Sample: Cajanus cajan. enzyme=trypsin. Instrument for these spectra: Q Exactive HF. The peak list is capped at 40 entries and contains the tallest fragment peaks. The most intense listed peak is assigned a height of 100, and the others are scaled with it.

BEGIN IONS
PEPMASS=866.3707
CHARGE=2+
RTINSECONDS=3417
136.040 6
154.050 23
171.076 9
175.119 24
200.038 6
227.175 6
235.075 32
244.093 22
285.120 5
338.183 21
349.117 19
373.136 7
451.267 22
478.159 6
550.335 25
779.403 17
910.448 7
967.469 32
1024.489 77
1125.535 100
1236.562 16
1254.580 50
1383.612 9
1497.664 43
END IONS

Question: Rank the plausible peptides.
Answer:
1. SM[Oxidation]NEETGGMNDVLYR (0.99)

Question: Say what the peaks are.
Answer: 171.076: b2-CH4SO; 175.119: y1; 235.075: b2; 244.093: int NE; 285.120: b3-CH4SO; 338.183: y2; 349.117: b3; 373.136: int NEE; 451.267: y3; 478.159: b4; 550.335: y4; 779.403: y6; 910.448: y7; 967.469: y8; 1024.489: y9; 1125.535: y10; 1236.562: y11-H2O; 1254.580: y11; 1383.612: y12; 1497.664: y13

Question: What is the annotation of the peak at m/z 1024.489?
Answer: m/z 1024.489: y9, the last 9 residues (GGMNDVLYR), charge 1+.

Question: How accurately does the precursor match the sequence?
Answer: Compared with the calculated m/z (866.3693), the error amounts to +1.7 ppm.

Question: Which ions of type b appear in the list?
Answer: b2, b3 and b4.